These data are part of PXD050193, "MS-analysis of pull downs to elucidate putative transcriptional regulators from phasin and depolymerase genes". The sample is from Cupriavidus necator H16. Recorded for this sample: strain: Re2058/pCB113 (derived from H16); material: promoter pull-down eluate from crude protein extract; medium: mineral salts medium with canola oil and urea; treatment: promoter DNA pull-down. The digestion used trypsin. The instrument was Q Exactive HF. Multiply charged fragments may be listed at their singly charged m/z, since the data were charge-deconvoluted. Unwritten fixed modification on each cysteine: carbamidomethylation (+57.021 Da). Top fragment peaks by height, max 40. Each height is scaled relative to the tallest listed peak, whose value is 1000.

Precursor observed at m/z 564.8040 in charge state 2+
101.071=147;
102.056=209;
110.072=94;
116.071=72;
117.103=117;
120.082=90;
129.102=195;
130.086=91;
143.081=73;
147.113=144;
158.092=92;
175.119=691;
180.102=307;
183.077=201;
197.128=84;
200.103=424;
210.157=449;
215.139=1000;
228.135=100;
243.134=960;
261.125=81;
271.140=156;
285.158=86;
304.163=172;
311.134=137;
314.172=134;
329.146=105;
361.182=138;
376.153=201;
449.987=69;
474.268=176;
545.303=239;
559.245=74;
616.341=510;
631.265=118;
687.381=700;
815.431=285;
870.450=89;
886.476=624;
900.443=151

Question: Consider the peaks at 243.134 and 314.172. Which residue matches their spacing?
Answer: The gap amounts to 71.038; the matching residue is alanine (A) at residue mass 71.037.

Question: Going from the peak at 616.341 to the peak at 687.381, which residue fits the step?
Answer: Here the gap is 71.040, a match for alanine (A) with its residue mass of 71.037.

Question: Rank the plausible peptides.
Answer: LEAQAAALADR, 0.99

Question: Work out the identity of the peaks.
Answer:
- 215.139: a2
- 243.134: b2
- 687.381: y7
- 175.119: y1
- 886.476: y9
- 616.341: y6
- 200.103: internal AQ
- 815.431: y8
- 545.303: y5
- 102.056: Imm-E
- 474.268: y4
- 271.140: internal AQA
- 101.071: Imm-Q
- 361.182: y3
- 311.134: internal EAQ-H2O
- 314.172: b3
- 329.146: internal EAQ
- 158.092: y1-NH3
- 143.081: internal AA

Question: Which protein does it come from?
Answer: DNA-binding protein (kfrA1, Q7WXL9), residues 273 to 283; the same sequence is also encoded elsewhere (other genes: 2).